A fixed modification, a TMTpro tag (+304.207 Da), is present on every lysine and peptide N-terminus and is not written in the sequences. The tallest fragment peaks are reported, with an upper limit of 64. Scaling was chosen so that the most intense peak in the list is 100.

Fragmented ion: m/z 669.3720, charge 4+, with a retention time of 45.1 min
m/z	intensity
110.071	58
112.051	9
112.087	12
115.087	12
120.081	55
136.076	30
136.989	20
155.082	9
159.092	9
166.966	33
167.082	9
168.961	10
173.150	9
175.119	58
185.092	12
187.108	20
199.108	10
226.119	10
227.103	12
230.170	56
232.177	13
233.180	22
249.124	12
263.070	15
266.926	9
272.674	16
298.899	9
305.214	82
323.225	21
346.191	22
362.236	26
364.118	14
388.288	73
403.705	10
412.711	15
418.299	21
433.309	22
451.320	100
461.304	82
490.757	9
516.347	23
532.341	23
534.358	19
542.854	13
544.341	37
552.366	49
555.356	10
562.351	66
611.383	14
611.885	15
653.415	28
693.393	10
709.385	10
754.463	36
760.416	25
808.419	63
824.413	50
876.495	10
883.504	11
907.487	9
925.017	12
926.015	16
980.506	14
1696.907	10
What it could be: {"GVTM(+15.99)DVGMTKFETTTK": "very high"}
Modifications: oxidation on M4 | Chemical formula: C98[13C]21H199N21[15N]6O36S2 | Precursor mass error: +1.9 ppm | Explained intensity: 45% | Backbone bonds with an ion: 12 of 15 | Species: Homo sapiens | Neutral mass: 2673.459 Da
Peak identities:
451.320  y1
552.366  y2
653.415  y3
754.463  y4
883.504  y5
876.495  y10^2
362.236  b1
461.304  b2
562.351  b3
709.385  b4
824.413  b5
980.506  b7
544.341  b3-H2O
760.416  b5-CH4SO
433.309  a2
534.358  a3
364.118  internal-TM(+15.99)D
120.081  imm F
305.214  whole tag

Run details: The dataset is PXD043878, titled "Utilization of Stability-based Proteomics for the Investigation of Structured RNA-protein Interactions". Sample origin: Homo sapiens. Experimental condition: strain: LNCaP; material: nuclear lysate. Peptides were produced with trypsin as the protease. Acquisition details: instrument Orbitrap Exploris 480, fragmentation HCD.